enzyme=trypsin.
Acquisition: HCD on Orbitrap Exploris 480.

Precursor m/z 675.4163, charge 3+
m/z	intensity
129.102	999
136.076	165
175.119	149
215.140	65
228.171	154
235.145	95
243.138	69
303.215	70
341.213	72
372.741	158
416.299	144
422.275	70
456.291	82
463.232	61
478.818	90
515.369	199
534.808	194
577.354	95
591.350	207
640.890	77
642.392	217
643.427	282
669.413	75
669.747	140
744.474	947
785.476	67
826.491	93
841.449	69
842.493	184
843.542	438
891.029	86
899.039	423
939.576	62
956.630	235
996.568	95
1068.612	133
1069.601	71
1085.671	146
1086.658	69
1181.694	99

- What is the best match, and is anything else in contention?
  VKLNKNELELVTQVLKR
Confidence: 0.99

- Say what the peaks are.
  175.12 (y1 +R) | 303.22 (y2 +K) | 416.30 (y3 +L) | 515.37 (y4 +V) | 643.43 (y5 +Q) | 744.47 (y6 +T) | 372.74 (y6++) | 843.54 (y7 +V) | 422.28 (y7++) | 956.63 (y8 +L) | 478.82 (y8++) | 1085.67 (y9 +E) | 785.48 (y13++) | 842.49 (y14++ +N) | 899.04 (y15++ +L) | 642.39 (y16+++ +K) | 228.17 (b2 +VK) | 1068.61 (b9) | 534.81 (b9++) | 1181.69 (b10 +L) | 591.35 (b10++) | 640.89 (b11++ +V) | 669.41 (precursor-H2O+++) | 669.75 (precursor-H2O+++ 13C)